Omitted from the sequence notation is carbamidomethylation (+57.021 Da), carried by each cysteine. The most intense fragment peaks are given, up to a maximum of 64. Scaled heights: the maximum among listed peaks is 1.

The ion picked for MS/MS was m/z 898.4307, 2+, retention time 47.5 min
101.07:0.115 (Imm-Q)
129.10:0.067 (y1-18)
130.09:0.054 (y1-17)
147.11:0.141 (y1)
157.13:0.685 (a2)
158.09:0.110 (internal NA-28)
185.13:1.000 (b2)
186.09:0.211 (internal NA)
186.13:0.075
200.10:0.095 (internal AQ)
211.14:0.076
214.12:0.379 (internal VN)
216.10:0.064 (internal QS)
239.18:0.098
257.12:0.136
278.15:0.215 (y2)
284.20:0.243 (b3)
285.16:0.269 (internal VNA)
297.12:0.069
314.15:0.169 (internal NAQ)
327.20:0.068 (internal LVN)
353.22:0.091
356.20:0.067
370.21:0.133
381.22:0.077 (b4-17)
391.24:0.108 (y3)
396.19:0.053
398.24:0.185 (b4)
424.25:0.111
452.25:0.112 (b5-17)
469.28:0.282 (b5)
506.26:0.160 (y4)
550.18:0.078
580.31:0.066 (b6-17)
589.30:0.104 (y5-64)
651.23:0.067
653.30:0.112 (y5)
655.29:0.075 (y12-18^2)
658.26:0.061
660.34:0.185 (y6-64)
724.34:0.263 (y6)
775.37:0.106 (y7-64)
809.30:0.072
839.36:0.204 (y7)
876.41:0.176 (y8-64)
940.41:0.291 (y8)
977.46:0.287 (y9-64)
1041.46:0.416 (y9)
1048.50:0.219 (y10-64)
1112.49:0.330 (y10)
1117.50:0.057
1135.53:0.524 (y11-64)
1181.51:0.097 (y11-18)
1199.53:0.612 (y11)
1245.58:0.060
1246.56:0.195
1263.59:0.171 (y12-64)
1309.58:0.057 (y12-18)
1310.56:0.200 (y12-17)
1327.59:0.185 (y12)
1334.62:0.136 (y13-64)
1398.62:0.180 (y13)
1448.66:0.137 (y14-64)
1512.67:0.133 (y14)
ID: ALVNAQSATTDAM[Oxidation]DIMK (confidence 0.99)
Modified residues: oxidation on M13
Precursor error: -1.3 ppm
Share of listed intensity explained: 87%
Cleavages seen: 15 of 16
Neutral mass: 1794.847 Da
Order not shown by the fragments: A1-L2

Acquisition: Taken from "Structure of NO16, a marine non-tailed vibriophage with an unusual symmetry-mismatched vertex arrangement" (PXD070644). Species in the dataset: Vibrio anguillarum and Elsinorevirus NO16. Conditions of this sample: strain: NO16; material: purified virions; extract: S-Trap trypsin digestion; genome: MH730557. enzyme=trypsin. Tandem mass spectra were obtained on Orbitrap Exploris 240 by means of HCD fragmentation.